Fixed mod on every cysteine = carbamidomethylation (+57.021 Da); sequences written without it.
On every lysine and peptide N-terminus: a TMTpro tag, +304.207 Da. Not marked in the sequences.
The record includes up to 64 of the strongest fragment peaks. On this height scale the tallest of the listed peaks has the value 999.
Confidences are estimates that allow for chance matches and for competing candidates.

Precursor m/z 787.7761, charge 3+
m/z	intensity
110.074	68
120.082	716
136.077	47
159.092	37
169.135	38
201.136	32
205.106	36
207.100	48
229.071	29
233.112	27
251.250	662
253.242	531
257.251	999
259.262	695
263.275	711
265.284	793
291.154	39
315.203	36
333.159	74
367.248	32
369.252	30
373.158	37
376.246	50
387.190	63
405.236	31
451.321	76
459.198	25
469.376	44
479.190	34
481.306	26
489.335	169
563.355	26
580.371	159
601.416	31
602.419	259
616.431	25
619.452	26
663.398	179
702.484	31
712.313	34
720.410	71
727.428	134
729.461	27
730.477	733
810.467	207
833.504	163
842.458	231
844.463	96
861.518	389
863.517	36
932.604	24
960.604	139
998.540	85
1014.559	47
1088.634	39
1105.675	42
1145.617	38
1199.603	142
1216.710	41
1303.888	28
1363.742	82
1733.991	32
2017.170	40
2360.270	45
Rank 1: ALLQMVQQFGVDFEK
Confidence: 0.99
Runners-up: none
PTMs: only the fixed ones
Molecular formula: C96[13C]14H175N21[15N]4O29S
Monoisotopic mass: 2360.3059 Da
Intensity explained: 33%
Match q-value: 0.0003
Neutral mass: 2360.306 Da
Identified fragments:
immonium F: 120.082
b1: 376.246
y1: 451.321
b2: 489.335
y2: 580.371
b3: 602.419
a4: 702.484
y3: 727.428
b4: 730.477
y4: 842.458
b5: 861.518
b6: 960.604
y6: 998.540
b7: 1088.634
y7: 1145.617
b8: 1216.710

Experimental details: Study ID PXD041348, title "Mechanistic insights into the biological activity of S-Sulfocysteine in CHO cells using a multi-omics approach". This sample is of Cricetulus griseus origin. Experimental condition: run type: fraction series; strain: CHO-K1 GS; material: cells; extract: tryptic peptides, high pH reversed-phase fraction; fraction: fraction 1. For digestion, trypsin was used. Instrument for these spectra: timsTOF Pro.